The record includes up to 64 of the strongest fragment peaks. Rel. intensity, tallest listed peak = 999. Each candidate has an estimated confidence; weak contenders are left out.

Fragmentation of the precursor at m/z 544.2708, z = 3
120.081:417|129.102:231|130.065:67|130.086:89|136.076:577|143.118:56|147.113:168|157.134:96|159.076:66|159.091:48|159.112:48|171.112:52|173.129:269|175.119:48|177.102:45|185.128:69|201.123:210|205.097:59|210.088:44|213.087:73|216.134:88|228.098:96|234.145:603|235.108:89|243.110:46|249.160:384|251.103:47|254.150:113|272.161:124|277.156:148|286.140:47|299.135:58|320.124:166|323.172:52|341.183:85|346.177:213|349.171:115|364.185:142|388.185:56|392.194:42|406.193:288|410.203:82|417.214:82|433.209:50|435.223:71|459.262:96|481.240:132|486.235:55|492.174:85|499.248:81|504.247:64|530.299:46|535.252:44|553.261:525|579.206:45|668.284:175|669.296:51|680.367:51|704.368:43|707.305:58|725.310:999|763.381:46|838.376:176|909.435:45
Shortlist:
1. LYSIASSAIGDFGDSK: possible
2. LYSIASSALGDFGDSK: possible
Mass alone cannot separate the I and L versions.
Peak annotations (best match): 147.11 y1, 234.15 y2, 349.17 y3, 406.19 y4, 553.26 y5, 668.28 y6, 725.31 y7, 909.44 y9, 277.16 b2, 364.19 b3, 129.10 y1-H2O, 130.09 y1-NH3, 216.13 y2-H2O, 388.19 y4-H2O, 535.25 y5-H2O, 707.31 y7-H2O, 346.18 b3-H2O, 459.26 b4-H2O, 530.30 b5-H2O, 704.37 b7-H2O, 249.16 a2, 143.12 internal IG-CO, 157.13 internal IA-CO, 159.08 internal AS, 171.11 internal IG, 173.13 internal SI-CO, 177.10 internal FG-CO, 185.13 internal IA, 201.12 internal SI, 205.10 internal FG, 251.10 internal YS, 254.15 internal SIA-H2O, 272.16 internal SIA, 286.14 internal IGD, 320.12 internal GDF, 433.21 internal IGDF, 435.22 internal YSIA, 120.08 imm. F, 136.08 imm. Y

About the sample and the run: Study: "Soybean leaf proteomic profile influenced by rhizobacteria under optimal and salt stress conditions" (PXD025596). Material from Glycine max was analysed. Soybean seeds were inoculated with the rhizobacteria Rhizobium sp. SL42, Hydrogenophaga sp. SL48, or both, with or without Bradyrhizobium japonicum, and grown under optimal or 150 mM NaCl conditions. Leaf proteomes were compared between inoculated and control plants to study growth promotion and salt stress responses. Sample details: material: leaf; setting: growth chamber, vermiculite; time: 28 days after planting. Cleavage enzyme: trypsin. The measurements were made on Q Exactive HF.